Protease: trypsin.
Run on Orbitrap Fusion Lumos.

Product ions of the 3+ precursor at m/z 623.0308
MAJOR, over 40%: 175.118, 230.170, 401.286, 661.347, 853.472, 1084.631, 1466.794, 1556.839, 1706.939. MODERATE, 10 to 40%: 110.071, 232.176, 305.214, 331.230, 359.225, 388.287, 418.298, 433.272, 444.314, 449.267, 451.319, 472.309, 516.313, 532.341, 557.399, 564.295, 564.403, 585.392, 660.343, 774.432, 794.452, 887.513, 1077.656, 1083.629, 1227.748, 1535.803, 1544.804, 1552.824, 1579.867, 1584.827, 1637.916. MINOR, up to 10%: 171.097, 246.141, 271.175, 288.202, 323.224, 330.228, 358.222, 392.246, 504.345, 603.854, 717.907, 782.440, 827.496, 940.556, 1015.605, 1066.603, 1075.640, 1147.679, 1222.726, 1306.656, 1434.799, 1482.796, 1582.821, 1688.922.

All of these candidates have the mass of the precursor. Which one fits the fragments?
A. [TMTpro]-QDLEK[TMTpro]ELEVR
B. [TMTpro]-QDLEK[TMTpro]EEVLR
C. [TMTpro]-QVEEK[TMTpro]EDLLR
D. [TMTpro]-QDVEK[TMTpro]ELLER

C. The b and y ion matches total 8 for A, 10 for B, 13 for C and 4 for D.

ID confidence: 99%
Assigned peaks: 175.12 -> y1, 271.18 -> y2-NH3, 288.20 -> y2, 305.21 -> whole tag, 401.29 -> y3, 433.27 -> b1, 504.35 -> a2, 516.31 -> y4, 532.34 -> b2, 603.85 -> y7 2+, 717.91 -> y9 2+, 1077.66 -> y6, 1222.73 -> b5, 1434.80 -> y9, 1466.79 -> b7, 1579.87 -> b8